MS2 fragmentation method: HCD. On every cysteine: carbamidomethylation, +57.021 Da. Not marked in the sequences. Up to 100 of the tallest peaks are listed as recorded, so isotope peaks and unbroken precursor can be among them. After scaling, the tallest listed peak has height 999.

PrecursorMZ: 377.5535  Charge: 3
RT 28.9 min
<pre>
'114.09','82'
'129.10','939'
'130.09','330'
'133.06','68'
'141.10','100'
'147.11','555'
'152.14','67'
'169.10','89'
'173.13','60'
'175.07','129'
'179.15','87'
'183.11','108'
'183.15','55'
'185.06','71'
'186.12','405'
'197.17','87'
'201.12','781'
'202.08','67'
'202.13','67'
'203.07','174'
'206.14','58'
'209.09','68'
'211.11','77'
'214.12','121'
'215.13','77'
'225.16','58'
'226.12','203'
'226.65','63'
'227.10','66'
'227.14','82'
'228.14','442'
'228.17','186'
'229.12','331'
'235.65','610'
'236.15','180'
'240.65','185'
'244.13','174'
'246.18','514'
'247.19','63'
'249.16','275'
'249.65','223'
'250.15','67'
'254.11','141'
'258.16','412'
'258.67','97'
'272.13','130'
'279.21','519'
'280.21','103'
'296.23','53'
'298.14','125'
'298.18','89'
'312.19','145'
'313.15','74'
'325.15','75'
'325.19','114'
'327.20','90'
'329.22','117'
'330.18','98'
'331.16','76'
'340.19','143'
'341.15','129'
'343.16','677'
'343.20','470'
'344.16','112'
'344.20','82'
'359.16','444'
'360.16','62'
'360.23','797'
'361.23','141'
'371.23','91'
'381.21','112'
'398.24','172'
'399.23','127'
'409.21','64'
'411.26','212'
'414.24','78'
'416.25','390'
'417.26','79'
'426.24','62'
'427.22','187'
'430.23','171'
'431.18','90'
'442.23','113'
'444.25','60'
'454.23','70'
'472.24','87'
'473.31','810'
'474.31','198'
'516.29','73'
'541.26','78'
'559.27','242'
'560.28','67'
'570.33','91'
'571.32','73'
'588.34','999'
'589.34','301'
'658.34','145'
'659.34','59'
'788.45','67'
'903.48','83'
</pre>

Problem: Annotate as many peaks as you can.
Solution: 129.10 -> y1-H2O, 130.09 -> y1-NH3, 147.11 -> y1, 228.17 -> b2, 246.18 -> y2, 247.19 -> y2 M+1, 313.15 -> int KDS-H2O, 325.19 -> b3-H2O, 327.20 -> int INV, 331.16 -> int KDS, 343.16 -> int DIN, 343.20 -> b3, 344.16 -> int DIN M+1, 344.20 -> b3 M+1, 360.23 -> y3, 361.23 -> y3 M+1, 430.23 -> b4, 431.18 -> int DSLD, 442.23 -> int DINV, 444.25 -> int KDSL, 473.31 -> y4, 474.31 -> y4 M+1, 516.29 -> y9(2+), 570.33 -> y5-H2O, 571.32 -> y5-NH3, 588.34 -> y5, 589.34 -> y5 M+1, 658.34 -> b6, 659.34 -> b6 M+1, 788.45 -> y7, 903.48 -> y8

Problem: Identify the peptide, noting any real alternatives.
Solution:
* VKDSLDINVK	0.99